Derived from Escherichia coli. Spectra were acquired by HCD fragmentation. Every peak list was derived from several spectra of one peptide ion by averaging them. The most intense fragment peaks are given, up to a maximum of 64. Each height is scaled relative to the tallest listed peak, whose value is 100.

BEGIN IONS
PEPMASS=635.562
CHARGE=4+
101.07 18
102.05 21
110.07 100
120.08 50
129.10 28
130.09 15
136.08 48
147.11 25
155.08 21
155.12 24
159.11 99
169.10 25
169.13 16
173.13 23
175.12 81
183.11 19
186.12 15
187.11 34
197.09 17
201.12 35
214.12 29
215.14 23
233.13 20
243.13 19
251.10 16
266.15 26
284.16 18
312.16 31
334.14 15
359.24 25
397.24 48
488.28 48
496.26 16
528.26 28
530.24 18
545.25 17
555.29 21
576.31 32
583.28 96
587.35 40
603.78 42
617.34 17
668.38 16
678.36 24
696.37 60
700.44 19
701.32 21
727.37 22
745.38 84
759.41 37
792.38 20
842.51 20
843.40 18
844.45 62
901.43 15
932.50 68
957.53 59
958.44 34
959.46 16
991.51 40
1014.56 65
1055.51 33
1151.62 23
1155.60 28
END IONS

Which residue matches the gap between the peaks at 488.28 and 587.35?
The peaks are 99.07 apart, matching valine (V) with residue mass 99.07.

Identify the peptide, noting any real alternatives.
ERAPELM(+15.99)IDGEMHGDAALVEAIR (0.95)

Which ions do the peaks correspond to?
- 102.05: a1
- 110.07: imm(H)
- 175.12: y1
- 359.24: y3
- 488.28: y4
- 555.29: a5
- 576.31: y11++
- 583.28: b5
- 587.35: y5
- 668.38: a6
- 678.36: b6-H2O
- 696.37: b6
- 700.44: y6
- 792.38: y15++
- 842.51: y8
- 957.53: y9
- 1014.56: y10
- 1151.62: y11

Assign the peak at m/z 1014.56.
It is y10 at m/z 1014.56: the last 10 residues (GDAALVEAIR), charge 1+.

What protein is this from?
NADP-dependent malic enzyme (maeB, P76558), residues 657 to 679.